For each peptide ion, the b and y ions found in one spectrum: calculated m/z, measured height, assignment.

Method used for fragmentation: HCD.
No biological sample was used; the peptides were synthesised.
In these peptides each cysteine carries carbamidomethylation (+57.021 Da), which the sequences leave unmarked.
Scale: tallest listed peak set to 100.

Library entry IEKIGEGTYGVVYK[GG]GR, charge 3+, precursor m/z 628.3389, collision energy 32
175.1190   7.0% = y1
232.1404   13.0% = y2
243.1339   8.0% = b2
319.1745   8.0% = y4²⁺
368.7086   11.0% = y5²⁺
474.2783   29.0% = y3
484.3130   8.0% = b4
528.2853   9.0% = y8²⁺
574.3033   3.0% = b11²⁺
637.3416   93.0% = y4
736.4100   100.0% = y5
820.9414   8.0% = y14²⁺
828.4462   11.0% = b8
835.4785   13.0% = y6
885.4626   6.0% = y15²⁺
892.4999   42.0% = y7
1048.5310   10.0% = b10
1055.5632   7.0% = y8
1147.5994   9.0% = b11
1213.6324   3.0% = y10

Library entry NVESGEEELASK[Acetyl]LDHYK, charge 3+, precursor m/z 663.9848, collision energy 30
147.1128   23.0% = y1
214.1186   39.0% = b2
310.1761   10.0% = y2
343.1612   11.0% = b3
447.2350   16.0% = y3
562.2620   13.0% = y4
623.3273   12.0% = y10²⁺
675.3461   13.0% = y5
687.8486   14.0% = y11²⁺
752.3699   2.0% = y12²⁺
780.8807   33.0% = y13²⁺
824.3967   56.0% = y14²⁺
845.4516   21.0% = y6
888.9180   100.0% = y15²⁺
932.4836   39.0% = y7
938.4521   3.0% = y16²⁺
1003.5208   56.0% = y8
1116.6047   26.0% = y9
1245.6473   13.0% = y10
1374.6899   9.0% = y11

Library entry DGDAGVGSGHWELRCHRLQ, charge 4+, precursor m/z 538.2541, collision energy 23
147.0764   9.0% = y1
173.0557   13.0% = b2
288.0826   27.0% = b3
359.1198   7.0% = b4
416.1412   2.0% = b5
491.7718   5.0% = y7²⁺
515.2096   2.0% = b6
526.9284   4.0% = y12³⁺
545.9355   59.0% = y13³⁺
578.9584   19.0% = y14³⁺
597.9655   100.0% = y15³⁺
621.6445   65.0% = y16³⁺
649.3328   3.0% = y9²⁺
659.9869   37.0% = y17³⁺
678.9940   8.0% = y18³⁺
746.3729   1.0% = y11²⁺
818.3997   11.0% = y13²⁺

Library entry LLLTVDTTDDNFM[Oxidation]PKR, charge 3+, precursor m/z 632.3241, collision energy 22
227.1754   33.0% = b2
340.2595   7.0% = b3
400.2667   1.0% = y3
441.3072   5.0% = b4
540.3755   2.0% = b5
570.2611   3.0% = y9²⁺
620.7850   4.0% = y10²⁺
678.2985   28.0% = y11²⁺
727.8326   30.0% = y12²⁺
778.3565   60.0% = y13²⁺
808.4134   2.0% = y6
834.8985   100.0% = y14²⁺
891.4406   8.0% = y15²⁺

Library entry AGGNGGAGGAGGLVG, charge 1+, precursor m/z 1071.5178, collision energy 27
300.1302   7.0% = b4
414.1732   7.0% = b6
485.2103   19.0% = b7
530.2933   7.0% = y7
542.2318   9.0% = b8
587.3148   45.0% = y8
599.2532   14.0% = b9
658.3519   14.0% = y9
670.2903   39.0% = b10
715.3734   13.0% = y10
727.3118   15.0% = b11
772.3948   27.0% = y11
784.3333   33.0% = b12
897.4173   92.0% = b13
943.4592   16.0% = y13
996.4857   100.0% = b14

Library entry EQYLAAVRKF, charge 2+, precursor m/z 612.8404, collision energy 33
166.0863   3.0% = y1
258.1085   40.0% = b2
294.1812   4.0% = y2
346.2161   3.0% = y6²⁺
402.7581   4.0% = y7²⁺
421.1718   14.0% = b3
450.2823   9.0% = y3
484.2898   8.0% = y8²⁺
530.3009   3.0% = b9²⁺
534.2559   2.0% = b4
548.3191   2.0% = y9²⁺
549.3508   14.0% = y4
620.3879   45.0% = y5
691.4250   100.0% = y6
804.5090   57.0% = y7
931.4996   1.0% = b8
967.5724   63.0% = y8

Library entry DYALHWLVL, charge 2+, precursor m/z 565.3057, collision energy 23
132.1019   45.0% = y1
231.1703   32.0% = y2
279.0975   12.0% = b2
350.1347   5.0% = b3
393.6821   1.0% = b6²⁺
450.2242   14.0% = b7²⁺
499.7584   15.0% = b8²⁺
600.2776   6.0% = b5
667.3926   2.0% = y5
780.4767   3.0% = y6
786.3569   16.0% = b6
851.5138   16.0% = y7
899.4410   100.0% = b7
998.5094   75.0% = b8

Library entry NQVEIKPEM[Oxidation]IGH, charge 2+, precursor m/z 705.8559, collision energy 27
156.0768   46.0% = y1
213.0982   32.0% = y2
243.1088   100.0% = b2
326.1823   9.0% = y3
342.1772   42.0% = b3
470.7497   3.0% = y8²⁺
471.2198   45.0% = b4
473.2177   4.0% = y4
535.2710   4.0% = y9²⁺
584.3038   17.0% = b5
584.8052   24.0% = y10²⁺
602.2603   2.0% = y5
648.8345   7.0% = y11²⁺
699.3130   74.0% = y6
712.3988   3.0% = b6
827.4080   34.0% = y7
938.4942   2.0% = b8
940.4921   26.0% = y8
1069.5347   42.0% = y9
1085.5295   3.0% = b9
1168.6030   33.0% = y10
1198.6136   8.0% = b10
1255.6351   15.0% = b11